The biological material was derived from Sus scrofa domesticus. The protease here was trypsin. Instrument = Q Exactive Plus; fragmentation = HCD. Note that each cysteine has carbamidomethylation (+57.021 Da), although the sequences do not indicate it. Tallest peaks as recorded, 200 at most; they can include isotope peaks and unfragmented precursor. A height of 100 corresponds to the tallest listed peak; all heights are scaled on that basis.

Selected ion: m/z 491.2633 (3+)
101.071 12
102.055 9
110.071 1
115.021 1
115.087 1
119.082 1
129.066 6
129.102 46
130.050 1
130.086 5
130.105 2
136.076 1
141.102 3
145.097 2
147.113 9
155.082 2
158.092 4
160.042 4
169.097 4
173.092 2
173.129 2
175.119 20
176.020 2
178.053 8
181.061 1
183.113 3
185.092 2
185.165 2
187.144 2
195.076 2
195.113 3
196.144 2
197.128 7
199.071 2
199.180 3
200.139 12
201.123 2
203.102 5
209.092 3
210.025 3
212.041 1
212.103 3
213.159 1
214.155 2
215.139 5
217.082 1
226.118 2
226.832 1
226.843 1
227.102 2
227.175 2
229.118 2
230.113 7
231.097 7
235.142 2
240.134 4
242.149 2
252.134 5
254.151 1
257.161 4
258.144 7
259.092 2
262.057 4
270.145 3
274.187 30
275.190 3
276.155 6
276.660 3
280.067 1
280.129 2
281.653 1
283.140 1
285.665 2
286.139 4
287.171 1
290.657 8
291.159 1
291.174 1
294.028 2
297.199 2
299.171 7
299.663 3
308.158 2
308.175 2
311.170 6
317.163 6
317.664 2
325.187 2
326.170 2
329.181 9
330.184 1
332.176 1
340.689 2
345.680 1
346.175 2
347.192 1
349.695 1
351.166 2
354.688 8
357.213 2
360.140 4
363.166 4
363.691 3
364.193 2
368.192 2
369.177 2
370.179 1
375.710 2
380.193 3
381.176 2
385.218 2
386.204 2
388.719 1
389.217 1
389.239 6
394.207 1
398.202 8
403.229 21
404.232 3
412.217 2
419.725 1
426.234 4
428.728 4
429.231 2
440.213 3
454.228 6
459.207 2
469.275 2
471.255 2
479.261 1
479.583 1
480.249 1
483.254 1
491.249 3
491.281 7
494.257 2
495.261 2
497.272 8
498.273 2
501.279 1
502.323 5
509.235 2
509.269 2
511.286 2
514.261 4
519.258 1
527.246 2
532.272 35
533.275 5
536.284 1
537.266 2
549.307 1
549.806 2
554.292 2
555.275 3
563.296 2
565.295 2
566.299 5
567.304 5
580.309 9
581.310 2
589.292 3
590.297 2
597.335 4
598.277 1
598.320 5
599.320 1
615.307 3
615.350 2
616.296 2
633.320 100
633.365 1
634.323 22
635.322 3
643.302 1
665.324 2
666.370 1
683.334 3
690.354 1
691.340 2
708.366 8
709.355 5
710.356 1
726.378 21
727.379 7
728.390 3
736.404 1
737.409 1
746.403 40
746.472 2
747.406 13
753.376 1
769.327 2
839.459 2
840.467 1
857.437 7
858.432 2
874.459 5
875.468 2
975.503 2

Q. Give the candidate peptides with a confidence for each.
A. AKEPATQITEEVR
Probability correct: 99%

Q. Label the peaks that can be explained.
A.
m/z 633.320: y5
m/z 746.403: y6
m/z 532.272: y4
m/z 274.187: y2
m/z 634.323: y5+i
m/z 403.229: y3
m/z 726.378: b7
m/z 175.119: y1
m/z 747.406: y6+i
m/z 101.071: imm. Q
m/z 200.139: b2
m/z 102.055: imm. E
m/z 580.309: b6-H2O
m/z 329.181: b3
m/z 497.272: b5
m/z 398.202: PATQ internal
m/z 708.366: b7-H2O
m/z 354.688: b7-H2O²⁺
m/z 290.657: b6-H2O²⁺
m/z 231.097: TE internal
m/z 197.128: IT-H2O internal
m/z 258.144: KE internal
m/z 727.379: b7+i
m/z 857.437: y7-NH3
m/z 230.113: TQ internal
m/z 317.163: y5²⁺
m/z 311.170: b3-H2O
m/z 874.459: y7
m/z 709.355: b7-NH3
m/z 252.134: PAT-H2O internal
m/z 215.139: IT internal
m/z 533.275: y4+i
m/z 598.320: b6
m/z 203.102: TE-CO internal
m/z 240.134: b5-H2O²⁺
m/z 428.728: y7-H2O²⁺
m/z 169.097: PA internal
m/z 514.261: y4-H2O
m/z 257.161: y2-NH3
m/z 360.140: TEE internal
m/z 426.234: b4
m/z 158.092: y1-NH3
m/z 212.103: TQ-H2O internal
m/z 183.113: b2-NH3
m/z 270.145: PAT internal
m/z 635.322: y5+2i
m/z 363.691: b7²⁺
m/z 404.232: y3+i
m/z 615.307: y5-H2O
m/z 275.190: y2+i
m/z 209.092: EP-H2O internal
m/z 299.663: b6²⁺
m/z 141.102: PA-CO internal
m/z 581.310: b6-H2O+i
m/z 201.123: EV-CO internal
m/z 839.459: b8
m/z 511.286: PATQI internal
m/z 975.503: y8
m/z 187.144: IT-CO internal
m/z 563.296: y10-H2O²⁺
m/z 386.204: y3-NH3
m/z 173.092: AT internal
m/z 214.155: QI-CO internal
m/z 875.468: y7+i
m/z 229.118: EV internal
m/z 308.158: y5-H2O²⁺
m/z 498.273: b5+i
m/z 364.193: b7²⁺+i
m/z 145.097: AT-CO internal
m/z 155.082: AT-H2O internal
m/z 227.102: EP internal
m/z 459.207: TEEV internal
m/z 429.231: y7-H2O²⁺+i
m/z 242.149: QI internal
m/z 616.296: y5-NH3
m/z 469.275: a5
m/z 259.092: EE internal
m/z 385.218: y3-H2O
m/z 317.664: y5²⁺+i
m/z 840.467: b8+i
m/z 480.249: b5-NH3
m/z 479.261: b5-H2O
m/z 330.184: b3+i
m/z 599.320: b6+i
m/z 710.356: b7-NH3+i
m/z 291.159: b6-H2O²⁺+i

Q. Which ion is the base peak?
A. m/z 633.320 is labelled y5, which refers to the last 5 residues (TEEVR), charge 1+.

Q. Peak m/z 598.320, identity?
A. mz=598.320; ion=b6; description=the first 6 residues (AKEPAT), charge 1+